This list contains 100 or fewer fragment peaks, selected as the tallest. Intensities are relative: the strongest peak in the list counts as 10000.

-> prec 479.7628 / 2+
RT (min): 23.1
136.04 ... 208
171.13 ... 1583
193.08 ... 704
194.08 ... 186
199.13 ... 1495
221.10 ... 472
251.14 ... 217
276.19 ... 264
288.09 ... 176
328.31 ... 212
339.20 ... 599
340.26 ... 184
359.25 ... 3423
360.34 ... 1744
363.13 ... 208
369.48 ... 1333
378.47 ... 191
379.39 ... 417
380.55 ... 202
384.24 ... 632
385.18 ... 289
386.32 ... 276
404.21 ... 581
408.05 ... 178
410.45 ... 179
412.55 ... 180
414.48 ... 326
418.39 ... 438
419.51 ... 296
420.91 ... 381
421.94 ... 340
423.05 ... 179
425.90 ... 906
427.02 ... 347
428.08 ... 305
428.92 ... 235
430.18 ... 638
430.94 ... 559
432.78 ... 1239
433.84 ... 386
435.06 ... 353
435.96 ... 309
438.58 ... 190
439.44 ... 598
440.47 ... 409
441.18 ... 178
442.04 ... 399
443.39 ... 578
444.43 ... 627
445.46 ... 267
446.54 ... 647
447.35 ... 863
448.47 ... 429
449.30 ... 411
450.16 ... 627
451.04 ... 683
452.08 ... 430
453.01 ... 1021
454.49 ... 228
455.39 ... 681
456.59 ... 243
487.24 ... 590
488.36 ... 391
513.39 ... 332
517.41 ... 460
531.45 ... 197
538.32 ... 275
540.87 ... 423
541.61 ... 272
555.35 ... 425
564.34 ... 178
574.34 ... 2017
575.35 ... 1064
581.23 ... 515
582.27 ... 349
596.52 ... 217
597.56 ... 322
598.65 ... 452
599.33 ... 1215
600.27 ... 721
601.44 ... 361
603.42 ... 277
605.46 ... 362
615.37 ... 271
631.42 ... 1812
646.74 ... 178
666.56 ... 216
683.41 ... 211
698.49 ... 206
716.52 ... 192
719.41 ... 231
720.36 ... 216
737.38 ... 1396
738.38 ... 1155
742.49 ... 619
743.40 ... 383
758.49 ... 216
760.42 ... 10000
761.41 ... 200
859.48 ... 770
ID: VVENLQEK - 99%
Mods: none; Molecular formula: C41H71N11O15; Calculated mass: 957.5131 Da; Precursor error: -2.2 ppm; Intensity explained: 29%; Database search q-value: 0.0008
Marked peaks:
* 760.42 = y6
* 631.42 = y5
* 171.13 = a2
* 199.13 = b2
* 859.48 = y7
* 404.21 = y3
* 517.41 = y4
* 555.35 = b5
* 538.32 = b5-NH3
* 276.19 = y2
* 328.31 = b3
* 683.41 = b6
* 761.41 = y6 13C

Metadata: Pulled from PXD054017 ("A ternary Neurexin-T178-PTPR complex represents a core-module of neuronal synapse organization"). The study's record names Mus musculus and Rattus norvegicus. The sample: material: brain membrane fraction; treatment: affinity purification with anti-NRX1A; method: Orbitrap Elite, CID top10. Protein cleavage by trypsin. Peptides were fragmented with CID. Low-resolution MS/MS; allow 0.5 m/z on fragment masses.